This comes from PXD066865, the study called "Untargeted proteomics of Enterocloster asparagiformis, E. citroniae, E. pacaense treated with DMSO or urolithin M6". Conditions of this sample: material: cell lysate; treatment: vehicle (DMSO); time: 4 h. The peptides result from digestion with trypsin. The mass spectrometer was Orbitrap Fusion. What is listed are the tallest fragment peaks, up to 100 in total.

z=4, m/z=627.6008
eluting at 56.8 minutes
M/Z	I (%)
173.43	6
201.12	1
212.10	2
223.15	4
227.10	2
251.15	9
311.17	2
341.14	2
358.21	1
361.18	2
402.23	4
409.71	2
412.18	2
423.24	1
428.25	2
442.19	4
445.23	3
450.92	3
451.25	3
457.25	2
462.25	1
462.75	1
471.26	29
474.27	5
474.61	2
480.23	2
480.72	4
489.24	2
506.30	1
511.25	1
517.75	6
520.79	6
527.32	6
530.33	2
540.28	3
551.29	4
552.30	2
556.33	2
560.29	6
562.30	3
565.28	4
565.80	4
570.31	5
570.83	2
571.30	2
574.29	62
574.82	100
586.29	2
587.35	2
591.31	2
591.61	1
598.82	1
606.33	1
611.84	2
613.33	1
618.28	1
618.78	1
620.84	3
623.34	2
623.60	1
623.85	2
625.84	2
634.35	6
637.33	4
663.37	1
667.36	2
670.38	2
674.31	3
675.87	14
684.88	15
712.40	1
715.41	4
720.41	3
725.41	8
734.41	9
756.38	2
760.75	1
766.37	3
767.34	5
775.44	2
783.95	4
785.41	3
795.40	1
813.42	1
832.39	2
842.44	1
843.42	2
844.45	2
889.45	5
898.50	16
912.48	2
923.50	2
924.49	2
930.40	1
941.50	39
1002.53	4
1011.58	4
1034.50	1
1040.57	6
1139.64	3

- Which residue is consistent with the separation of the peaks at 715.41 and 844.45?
  The gap equals 129.04 and corresponds to glutamate (E), which has a residue mass of 129.04.

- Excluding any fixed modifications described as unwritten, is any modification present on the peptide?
  None.

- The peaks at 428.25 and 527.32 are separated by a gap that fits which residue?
  The spacing of 99.07 matches valine (V), whose residue mass is 99.07.

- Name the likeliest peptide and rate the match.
  1. KVEAVKGEQAVQTVVPENAKPASK 0.99

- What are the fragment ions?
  {"y9": 941.50, "y9^2+": 471.26, "b13^2+": 684.88, "b13-18^2+": 675.87, "b14^2+": 734.41, "b14-18^2+": 725.41, "b10^2+": 520.79, "b12^2+": 634.35, "b10": 1040.57, "b5": 527.32, "y7": 715.41, "b15^2+": 783.95, "y4": 402.23, "PENAKP internal": 637.33, "y12^2+": 620.84, "b11": 1139.64, "PENAK internal": 540.28, "y8": 844.45, "PENA internal": 412.18, "prec-17^4+ 2nd isotope": 623.85, "PEN internal": 341.14, "prec-17^4+": 623.34, "b15-17^2+": 775.44, "b4": 428.25, "b12-17^2+": 625.84, "y12-18^2+": 611.84, "y9-18": 923.50, "y5": 530.33, "prec-17^4+ isotope": 623.60, "y22^3+": 760.75, "y9-17^2+": 462.75, "b12^3+": 423.24, "y9-18^2+": 462.25, "y7^2+": 358.21}